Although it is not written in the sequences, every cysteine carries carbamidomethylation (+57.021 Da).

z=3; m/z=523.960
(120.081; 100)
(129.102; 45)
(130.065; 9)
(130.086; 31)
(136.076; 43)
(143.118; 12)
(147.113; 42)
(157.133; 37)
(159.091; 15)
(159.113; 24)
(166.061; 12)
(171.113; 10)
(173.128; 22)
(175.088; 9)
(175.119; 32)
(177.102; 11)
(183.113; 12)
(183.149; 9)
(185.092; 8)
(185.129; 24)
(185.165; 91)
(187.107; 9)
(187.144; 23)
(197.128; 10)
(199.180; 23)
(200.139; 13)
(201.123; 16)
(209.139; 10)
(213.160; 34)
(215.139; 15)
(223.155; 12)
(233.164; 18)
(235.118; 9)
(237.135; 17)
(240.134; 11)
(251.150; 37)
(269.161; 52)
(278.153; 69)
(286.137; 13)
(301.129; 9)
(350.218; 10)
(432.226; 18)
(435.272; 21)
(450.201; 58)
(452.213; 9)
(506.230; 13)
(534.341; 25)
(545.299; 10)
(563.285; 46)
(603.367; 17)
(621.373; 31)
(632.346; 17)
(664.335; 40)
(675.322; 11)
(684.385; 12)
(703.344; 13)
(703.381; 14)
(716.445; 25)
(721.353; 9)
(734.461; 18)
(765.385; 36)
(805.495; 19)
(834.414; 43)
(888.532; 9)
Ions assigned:
ion	m/z
y1	147.11
y2	278.15
y4	450.20
y5	563.29
y6	664.34
y7	765.39
b2	185.13
b4	435.27
b5	534.34
b6	621.37
b7	734.46
b8	805.50
y1-H2O	129.10
y1-NH3	130.09
b6-H2O	603.37
b7-H2O	716.45
b9-H2O	888.53
b14-H2O(2+)	703.38
a2	157.13
internal IHV	350.22
Peptide candidates:
* AIIHVSLATTLGDMK (0.99)
Modifications: none; Bonds covered: 11 of 14; Neutral mass: 1568.858 Da

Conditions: Taxon: Homo sapiens. The sample: run type: fraction series; strain: HEK293; material: cells; dose: 250 µg peptide; fraction: 06. The enzyme used for digestion was trypsin. Fragmentation = HCD.